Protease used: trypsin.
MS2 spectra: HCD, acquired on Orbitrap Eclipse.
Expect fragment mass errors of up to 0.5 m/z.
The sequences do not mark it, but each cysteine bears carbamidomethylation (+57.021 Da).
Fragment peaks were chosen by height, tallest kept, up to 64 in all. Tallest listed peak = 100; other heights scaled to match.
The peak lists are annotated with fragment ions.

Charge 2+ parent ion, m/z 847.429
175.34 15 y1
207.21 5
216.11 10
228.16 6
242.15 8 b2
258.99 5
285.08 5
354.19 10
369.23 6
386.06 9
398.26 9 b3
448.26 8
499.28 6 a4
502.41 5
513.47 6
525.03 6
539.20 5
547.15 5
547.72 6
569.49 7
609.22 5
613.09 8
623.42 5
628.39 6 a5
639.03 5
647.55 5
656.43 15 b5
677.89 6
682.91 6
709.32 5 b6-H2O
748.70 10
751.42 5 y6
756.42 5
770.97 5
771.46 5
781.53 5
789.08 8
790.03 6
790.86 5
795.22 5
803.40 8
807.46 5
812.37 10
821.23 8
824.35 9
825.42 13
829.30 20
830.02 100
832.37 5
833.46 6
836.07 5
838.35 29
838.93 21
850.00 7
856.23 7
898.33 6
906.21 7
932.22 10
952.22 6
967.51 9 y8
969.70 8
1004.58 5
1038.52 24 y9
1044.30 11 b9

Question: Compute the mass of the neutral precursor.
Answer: 1692.843 Da, where the mass equals 2 times (m/z − 1.00728).

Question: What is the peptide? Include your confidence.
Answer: LQREEAESTLQSFR
Posterior probability: 99%